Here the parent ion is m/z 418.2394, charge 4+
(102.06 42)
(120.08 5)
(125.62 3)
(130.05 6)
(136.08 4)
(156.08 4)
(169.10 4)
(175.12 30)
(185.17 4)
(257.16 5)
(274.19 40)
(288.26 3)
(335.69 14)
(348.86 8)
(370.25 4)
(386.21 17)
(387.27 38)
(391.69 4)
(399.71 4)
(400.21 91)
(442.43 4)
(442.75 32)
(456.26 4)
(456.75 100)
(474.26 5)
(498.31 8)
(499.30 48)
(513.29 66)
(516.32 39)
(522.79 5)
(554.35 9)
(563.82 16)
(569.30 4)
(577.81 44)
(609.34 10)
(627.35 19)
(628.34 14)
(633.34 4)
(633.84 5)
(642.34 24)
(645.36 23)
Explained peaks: 175.12: y1 | 274.19: y2 | 387.27: y3 | 516.32: y4 | 645.36: y5 | 335.69: b5 2+ | 400.21: b6 2+ | 456.75: b7 2+ | 513.29: b8 2+ | 577.81: b9 2+ | 642.34: b10 2+ | 257.16: y2-NH3 | 370.25: y3-NH3 | 498.31: y4-H2O | 627.35: y5-H2O | 391.69: b6-NH3 2+ | 569.30: b9-NH3 2+ | 633.34: b10-H2O 2+ | 102.06: immonium E | 633.84: b10-H2O 2+ isotope
Best hit: RLERDELLEELVR
How sure: firm, 99%
Modifications: none
Calculated mass: 1668.9159 Da
Mass error: +7.5 ppm
Share of listed intensity explained: 74%
Cleavages seen: 8 of 12
Measured neutral mass: 1668.928 Da
Order taken from the database: R1-D5

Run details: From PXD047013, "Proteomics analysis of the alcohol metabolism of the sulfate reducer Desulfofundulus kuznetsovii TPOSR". Sampled organism(s): Desulfofundulus sp. TPOSR. The peptides result from digestion with trypsin. Spectra from Orbitrap Exploris 480, fragmentation method HCD.